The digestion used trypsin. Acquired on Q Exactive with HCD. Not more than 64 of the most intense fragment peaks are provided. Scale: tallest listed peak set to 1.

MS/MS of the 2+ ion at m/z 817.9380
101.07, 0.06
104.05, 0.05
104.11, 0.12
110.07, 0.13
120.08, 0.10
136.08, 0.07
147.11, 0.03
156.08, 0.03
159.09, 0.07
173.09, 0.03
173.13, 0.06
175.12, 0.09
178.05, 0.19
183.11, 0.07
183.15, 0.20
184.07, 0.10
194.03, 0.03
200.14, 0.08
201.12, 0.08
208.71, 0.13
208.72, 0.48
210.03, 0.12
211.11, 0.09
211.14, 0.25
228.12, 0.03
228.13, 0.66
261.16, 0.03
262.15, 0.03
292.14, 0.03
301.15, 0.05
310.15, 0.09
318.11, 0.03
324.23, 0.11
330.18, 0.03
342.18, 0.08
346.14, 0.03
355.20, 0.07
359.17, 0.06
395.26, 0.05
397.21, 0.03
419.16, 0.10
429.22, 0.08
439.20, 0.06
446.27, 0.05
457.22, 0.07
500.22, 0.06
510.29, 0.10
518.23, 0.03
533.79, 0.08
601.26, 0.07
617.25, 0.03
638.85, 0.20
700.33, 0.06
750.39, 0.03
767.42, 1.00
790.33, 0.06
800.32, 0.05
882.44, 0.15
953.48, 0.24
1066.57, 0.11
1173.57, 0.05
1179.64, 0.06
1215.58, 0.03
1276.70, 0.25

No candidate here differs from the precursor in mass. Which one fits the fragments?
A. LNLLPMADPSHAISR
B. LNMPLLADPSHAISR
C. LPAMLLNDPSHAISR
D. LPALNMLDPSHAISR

Answer: B
Ion types: b and y; matched: 7 for A, 13 for B, 6 for C and 7 for D.

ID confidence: firm, 99%
Fragment assignments: y1 = 175.12 | y2 = 262.15 | y4 = 446.27 | y7 = 767.42 | y8 = 882.44 | y9 = 953.48 | y10 = 1066.57 | y10(2+) = 533.79 | y11 = 1179.64 | y12 = 1276.70 | y12(2+) = 638.85 | b2 = 228.13 | b3 = 359.17 | y7-17 = 750.39 | b2-17 = 211.11 | b4-17 = 439.20 | a2 = 200.14 | internal IS-28 = 173.13 | internal IS-18 = 183.11 | internal PL-28 = 183.15 | internal IS = 201.12 | internal PL = 211.14 | internal PLL = 324.23 | internal MPL = 342.18 | internal PLLA = 395.26 | internal LADP = 397.21 | internal PLLAD = 510.29 | immonium M = 104.05 | immonium H = 110.07